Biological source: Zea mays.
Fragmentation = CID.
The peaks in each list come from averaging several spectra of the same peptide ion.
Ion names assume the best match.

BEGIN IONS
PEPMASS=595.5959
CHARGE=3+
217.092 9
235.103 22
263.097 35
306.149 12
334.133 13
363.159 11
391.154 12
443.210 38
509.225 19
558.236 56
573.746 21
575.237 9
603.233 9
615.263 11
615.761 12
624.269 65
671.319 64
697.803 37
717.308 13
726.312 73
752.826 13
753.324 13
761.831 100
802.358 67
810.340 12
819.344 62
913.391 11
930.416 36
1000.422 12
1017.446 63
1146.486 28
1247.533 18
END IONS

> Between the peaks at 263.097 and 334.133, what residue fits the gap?
Spacing 71.036 -> alanine (A), residue mass 71.037.

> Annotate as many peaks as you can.
m/z 443.210: y3
m/z 558.236: y4
m/z 671.319: y5
m/z 802.358: y6
m/z 930.416: y7
m/z 1017.446: y8
m/z 509.225: y8^2
m/z 1146.486: y9
m/z 573.746: y9^2
m/z 1247.533: y10
m/z 624.269: y10^2
m/z 697.803: y11^2
m/z 726.312: y12^2
m/z 761.831: y13^2
m/z 819.344: y14^2
m/z 263.097: b2
m/z 334.133: b3
m/z 391.154: b4
m/z 913.391: y7-NH3
m/z 1000.422: y8-NH3
m/z 615.263: y10-H2O^2
m/z 615.761: y10-NH3^2
m/z 717.308: y12-H2O^2
m/z 752.826: y13-H2O^2
m/z 753.324: y13-NH3^2
m/z 810.340: y14-H2O^2
m/z 235.103: a2
m/z 363.159: a4

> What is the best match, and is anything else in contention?
FDAGFTESQMLDHMR (confidence 0.99)